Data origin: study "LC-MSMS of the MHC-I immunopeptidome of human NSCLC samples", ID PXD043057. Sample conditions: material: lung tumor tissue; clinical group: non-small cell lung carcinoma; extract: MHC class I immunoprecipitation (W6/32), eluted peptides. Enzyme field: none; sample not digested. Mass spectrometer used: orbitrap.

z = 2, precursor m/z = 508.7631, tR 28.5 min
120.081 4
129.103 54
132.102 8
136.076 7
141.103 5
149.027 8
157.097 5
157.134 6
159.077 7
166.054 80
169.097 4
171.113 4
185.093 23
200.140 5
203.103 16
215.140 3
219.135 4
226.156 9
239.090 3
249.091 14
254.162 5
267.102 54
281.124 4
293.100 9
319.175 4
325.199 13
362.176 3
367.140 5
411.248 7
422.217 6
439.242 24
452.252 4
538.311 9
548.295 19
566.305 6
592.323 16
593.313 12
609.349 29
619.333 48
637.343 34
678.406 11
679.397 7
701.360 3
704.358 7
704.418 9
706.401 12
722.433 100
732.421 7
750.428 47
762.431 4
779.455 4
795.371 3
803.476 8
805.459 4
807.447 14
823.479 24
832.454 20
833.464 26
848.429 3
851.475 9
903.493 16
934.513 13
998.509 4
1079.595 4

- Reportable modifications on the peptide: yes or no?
  Yes, report oxidation on M9.

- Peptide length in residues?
  A total of 9 residues.

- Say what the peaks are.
  - y1+, 166.054
- y2+, 267.102
- y7+, 848.429
- b2+, 169.097
- b3+, 325.199
- b4+, 439.242
- b6+, 637.343
- b6++, 319.175
- b7+, 750.428
- b8+, 851.475
- y2-CH4SO+, 203.103
- y2-H2O+, 249.091
- y3-H2O+, 362.176
- b4-NH3+, 422.217
- b6-H2O+, 619.333
- b7-H2O+, 732.421
- b8-H2O+, 833.464
- a2+, 141.103
- a4+, 411.248
- a6+, 609.349
- a7+, 722.433
- a8+, 823.479
- int(TL), 215.140
- int(PR), 254.162
- int(PRNPT), 566.305

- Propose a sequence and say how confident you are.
  APRNPTLTM(+15.99)
Probability correct: 99%